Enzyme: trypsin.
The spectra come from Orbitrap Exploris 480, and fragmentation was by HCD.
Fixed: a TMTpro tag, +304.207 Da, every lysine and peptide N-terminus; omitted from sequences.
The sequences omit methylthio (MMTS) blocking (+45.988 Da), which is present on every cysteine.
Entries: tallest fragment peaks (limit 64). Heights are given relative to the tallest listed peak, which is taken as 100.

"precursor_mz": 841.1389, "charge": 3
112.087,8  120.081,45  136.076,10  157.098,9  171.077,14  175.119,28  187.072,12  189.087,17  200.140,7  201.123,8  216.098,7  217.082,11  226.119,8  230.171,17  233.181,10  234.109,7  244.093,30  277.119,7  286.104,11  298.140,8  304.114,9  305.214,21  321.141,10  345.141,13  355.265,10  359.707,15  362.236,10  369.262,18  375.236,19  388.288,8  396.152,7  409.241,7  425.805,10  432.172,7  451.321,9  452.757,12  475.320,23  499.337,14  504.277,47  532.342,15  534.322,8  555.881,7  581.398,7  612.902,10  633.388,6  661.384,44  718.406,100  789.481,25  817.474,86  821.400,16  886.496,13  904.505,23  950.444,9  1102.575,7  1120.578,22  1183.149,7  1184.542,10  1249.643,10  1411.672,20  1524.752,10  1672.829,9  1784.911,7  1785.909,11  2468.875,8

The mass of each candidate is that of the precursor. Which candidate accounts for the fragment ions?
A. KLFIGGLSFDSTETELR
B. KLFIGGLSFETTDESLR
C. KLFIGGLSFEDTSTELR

Select B (KLFIGGLSFETTDESLR). For the b and y ions, the match counts are 11 for A, 14 for B and 12 for C.

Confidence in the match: very strong
Peak annotations:
y4	504.277
imm. F	120.081
y1	175.119
tag ion	305.214
y13	1411.672
y3	375.236
b1^2	369.262
y7	821.400
b3^2	499.337
y16+i	1785.909
y14	1524.752
b6^2	612.902
b2^2	425.805
y10	1184.542
y8	950.444
imm. R-NH3	112.087
y16	1784.911
b4^2	555.881